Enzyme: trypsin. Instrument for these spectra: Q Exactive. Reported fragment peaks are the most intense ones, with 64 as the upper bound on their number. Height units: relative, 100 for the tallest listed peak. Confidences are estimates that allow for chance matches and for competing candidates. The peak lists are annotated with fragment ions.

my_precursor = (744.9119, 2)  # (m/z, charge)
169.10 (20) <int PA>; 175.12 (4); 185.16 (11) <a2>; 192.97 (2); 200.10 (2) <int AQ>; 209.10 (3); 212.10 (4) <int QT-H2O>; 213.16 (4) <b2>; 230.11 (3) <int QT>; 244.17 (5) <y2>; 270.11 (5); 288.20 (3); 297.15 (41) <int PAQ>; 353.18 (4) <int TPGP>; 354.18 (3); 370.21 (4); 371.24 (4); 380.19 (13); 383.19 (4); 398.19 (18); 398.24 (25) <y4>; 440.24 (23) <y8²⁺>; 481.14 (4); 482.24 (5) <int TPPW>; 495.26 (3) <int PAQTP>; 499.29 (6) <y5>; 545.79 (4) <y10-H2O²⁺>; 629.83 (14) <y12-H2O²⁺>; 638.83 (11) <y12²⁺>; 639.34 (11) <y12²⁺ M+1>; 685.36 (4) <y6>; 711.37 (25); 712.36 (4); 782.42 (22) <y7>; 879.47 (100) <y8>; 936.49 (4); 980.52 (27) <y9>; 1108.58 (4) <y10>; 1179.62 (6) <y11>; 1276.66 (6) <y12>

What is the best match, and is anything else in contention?
LVPAQTPPWTPGPK [99%]

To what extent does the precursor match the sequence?
Calculated m/z 744.9141 implies an error of -3.0 ppm.

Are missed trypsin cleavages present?
No missed sites.

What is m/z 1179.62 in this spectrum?
At m/z 1179.62: y11, corresponding to the last 11 residues (AQTPPWTPGPK), charge 1+.